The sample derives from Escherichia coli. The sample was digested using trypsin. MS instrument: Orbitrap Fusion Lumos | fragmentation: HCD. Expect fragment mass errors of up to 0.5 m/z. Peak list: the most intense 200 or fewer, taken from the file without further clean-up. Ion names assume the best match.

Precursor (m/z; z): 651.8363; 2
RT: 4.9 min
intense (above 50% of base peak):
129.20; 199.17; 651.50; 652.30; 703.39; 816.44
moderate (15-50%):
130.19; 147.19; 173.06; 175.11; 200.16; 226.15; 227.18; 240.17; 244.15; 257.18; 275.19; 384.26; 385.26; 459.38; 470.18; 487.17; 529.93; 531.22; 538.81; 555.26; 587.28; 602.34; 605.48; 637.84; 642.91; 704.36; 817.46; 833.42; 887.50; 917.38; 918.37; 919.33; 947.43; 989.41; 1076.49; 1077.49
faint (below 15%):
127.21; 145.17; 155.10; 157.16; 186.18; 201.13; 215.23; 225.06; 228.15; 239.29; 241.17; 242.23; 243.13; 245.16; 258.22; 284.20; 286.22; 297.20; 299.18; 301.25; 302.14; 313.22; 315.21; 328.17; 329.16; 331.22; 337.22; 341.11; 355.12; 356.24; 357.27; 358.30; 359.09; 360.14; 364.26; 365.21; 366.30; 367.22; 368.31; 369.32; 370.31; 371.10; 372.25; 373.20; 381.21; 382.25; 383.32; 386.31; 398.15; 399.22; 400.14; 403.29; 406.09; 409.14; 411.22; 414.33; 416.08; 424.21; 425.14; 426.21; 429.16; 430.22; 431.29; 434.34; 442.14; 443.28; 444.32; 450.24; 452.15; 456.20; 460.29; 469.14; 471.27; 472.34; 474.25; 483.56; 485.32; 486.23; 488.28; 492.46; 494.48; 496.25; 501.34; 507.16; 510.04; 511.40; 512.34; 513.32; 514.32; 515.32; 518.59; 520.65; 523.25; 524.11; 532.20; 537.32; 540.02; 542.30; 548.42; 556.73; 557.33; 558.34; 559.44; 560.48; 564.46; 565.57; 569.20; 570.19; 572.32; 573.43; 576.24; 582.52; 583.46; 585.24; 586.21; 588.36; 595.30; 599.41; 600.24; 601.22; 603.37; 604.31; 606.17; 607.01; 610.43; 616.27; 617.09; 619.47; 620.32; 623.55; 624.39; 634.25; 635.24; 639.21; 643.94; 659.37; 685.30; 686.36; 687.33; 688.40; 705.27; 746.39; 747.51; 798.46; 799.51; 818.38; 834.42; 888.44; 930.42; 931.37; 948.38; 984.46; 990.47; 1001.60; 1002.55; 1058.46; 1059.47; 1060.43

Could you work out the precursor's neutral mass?
Computed: 1301.658 Da. Method: (m/z − 1.00728) × 2.

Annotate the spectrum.
703.39 → y6
816.44 → y7
602.34 → y5
173.06 → b2
704.36 → y6 13C
487.17 → b5
642.91 → p-H2O²⁺
887.50 → y8
385.26 → y3-H2O
817.46 → y7 13C
257.18 → y2-H2O
470.18 → b5-NH3
147.19 → y1
275.19 → y2
531.22 → y4
888.44 → y8 13C
514.32 → y4-NH3
1001.60 → y9
403.29 → y3
302.14 → b3
513.32 → y4-H2O
603.37 → y5 13C
416.08 → b4
1002.55 → y9 13C
798.46 → y7-H2O
488.28 → b5 13C
469.14 → b5-H2O
155.10 → b2-H2O
398.15 → b4-H2O
471.27 → b5-NH3 13C
532.20 → y4 13C
515.32 → y4-NH3 13C

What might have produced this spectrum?
GDENALTAQQKK, firm

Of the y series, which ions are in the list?
y1, y2, y3, y4, y5, y6, y7, y8 and y9.

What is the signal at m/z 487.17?
That peak, m/z 487.17, is b5: the first 5 residues (GDENA), charge 1+.

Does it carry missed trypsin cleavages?
The chain stayed uncut after K11, which makes 1.

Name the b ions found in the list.
b2, b3, b4 and b5.